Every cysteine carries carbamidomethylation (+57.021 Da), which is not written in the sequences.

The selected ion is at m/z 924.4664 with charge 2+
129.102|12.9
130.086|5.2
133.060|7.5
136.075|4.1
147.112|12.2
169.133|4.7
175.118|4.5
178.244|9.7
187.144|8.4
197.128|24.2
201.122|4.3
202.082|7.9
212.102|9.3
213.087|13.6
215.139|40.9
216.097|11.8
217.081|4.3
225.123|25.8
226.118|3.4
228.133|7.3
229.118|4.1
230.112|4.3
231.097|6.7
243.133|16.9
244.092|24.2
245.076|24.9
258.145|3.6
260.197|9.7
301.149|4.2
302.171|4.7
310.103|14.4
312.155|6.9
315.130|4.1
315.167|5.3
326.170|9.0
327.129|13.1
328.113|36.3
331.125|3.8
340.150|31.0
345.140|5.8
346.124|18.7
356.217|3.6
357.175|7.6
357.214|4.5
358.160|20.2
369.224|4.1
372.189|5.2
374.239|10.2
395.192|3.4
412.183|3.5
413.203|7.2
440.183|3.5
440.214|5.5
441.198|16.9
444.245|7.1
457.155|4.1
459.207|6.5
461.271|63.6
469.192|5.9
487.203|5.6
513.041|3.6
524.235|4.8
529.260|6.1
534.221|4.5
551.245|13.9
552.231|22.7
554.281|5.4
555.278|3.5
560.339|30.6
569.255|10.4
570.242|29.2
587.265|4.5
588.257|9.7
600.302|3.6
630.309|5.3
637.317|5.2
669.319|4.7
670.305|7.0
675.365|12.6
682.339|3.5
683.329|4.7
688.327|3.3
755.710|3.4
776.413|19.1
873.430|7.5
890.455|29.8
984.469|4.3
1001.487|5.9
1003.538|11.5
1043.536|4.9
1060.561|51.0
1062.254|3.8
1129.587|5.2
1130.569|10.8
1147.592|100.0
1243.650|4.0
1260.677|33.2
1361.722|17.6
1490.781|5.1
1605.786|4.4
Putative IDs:
1. ELDQ(+0.98)TISGLNTDVSNLK - 0.98
Chemical formula: C77H130N20O32; Monoisotopic mass: 1846.9160 Da; Mass error: +1.2 ppm; Cleavages seen: 15 of 16; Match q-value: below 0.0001; Precursor neutral mass: 1846.918 Da; Stretches of unproven order: E1-L2
Fragment assignments: 129.10 (y(1)-H2O); 130.09 (y(1)-NH3); 147.11 (y(1)); 201.12 (IS internal); 202.08 (SN internal); 213.09 (Q(+0.98)T-H2O internal); 215.14 (a(2)); 216.10 (NT internal); 217.08 (TD internal); 225.12 (b(2)-H2O); 228.13 (LN internal); 229.12 (LD internal); 231.10 (Q(+0.98)T internal); 243.13 (b(2)); 245.08 (DQ(+0.98) internal); 258.15 (ISG internal); 260.20 (y(2)); 301.15 (VSN internal); 302.17 (TIS internal); 315.17 (SNL internal); 328.11 (DQ(+0.98)T-H2O internal); 331.13 (NTD internal); 340.15 (b(3)-H2O); 346.12 (DQ(+0.98)T internal); 357.21 (y(3)-NH3); 358.16 (b(3)); 372.19 (SGLN internal); 374.24 (y(3)); 444.25 (y(4)-NH3); 459.21 (a(4)); 461.27 (y(4)); 469.19 (b(4)-H2O); 487.20 (b(4)); 560.34 (y(5)); 570.24 (b(5)-H2O); 675.37 (y(6)); 683.33 (b(6)-H2O); 776.41 (y(7)); 873.43 (y(8)-NH3); 890.46 (y(8)); 1003.54 (y(9)); 1043.54 (y(10)-NH3); 1060.56 (y(10)); 1129.59 (y(11)-H2O); 1130.57 (y(11)-NH3); 1147.59 (y(11)); 1243.65 (y(12)-NH3); 1260.68 (y(12)); 1361.72 (y(13)); 1605.79 (y(15))

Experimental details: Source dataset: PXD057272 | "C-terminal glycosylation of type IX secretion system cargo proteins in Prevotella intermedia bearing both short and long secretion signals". The sample under study is from Prevotella intermedia ATCC 25611 = DSM 20706. The sample: strain: ATCC 25611; medium: brain-heart infusion and tryptic soy broth with hemin, vitamin K and cysteine; time: 24 h growth. Protein digestion was performed with trypsin. Acquisition instrument: Orbitrap Fusion Lumos.